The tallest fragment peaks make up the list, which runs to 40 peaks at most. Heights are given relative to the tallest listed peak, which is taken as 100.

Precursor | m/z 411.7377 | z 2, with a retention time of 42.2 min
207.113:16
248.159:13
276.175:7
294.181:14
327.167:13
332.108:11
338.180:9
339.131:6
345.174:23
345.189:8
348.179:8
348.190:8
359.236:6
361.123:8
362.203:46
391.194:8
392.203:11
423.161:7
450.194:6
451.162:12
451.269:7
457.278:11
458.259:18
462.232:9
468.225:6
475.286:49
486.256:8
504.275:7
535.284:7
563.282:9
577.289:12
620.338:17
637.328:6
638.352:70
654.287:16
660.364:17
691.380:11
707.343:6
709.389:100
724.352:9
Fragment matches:
y6 709.389
y5 638.352
y4 475.286
y3 362.203
y3-17 345.174
y4-17 458.259
y5-18 620.338
y2 248.159
y6-18 691.380
y4-18 457.278
int AYLN 462.232
b3 348.190
int YLN 391.194
First choice: IAYLNTK [firm, 99%]
PTMs: none | Monoisotopic mass: 821.4647 Da | Precursor mass error: -4.7 ppm | Bonds covered: 5 of 6 | Taxon: Schizosaccharomyces pombe | Residues the ladder does not order: T6-K7

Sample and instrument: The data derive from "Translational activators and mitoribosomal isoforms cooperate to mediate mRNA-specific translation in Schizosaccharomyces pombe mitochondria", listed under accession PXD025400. Species: Schizosaccharomyces pombe 927. Sample details: material: mitochondria; extract: anti-cMyc immunoprecipitate. The proteins had been digested by trypsin. Instrument: timsTOF Pro.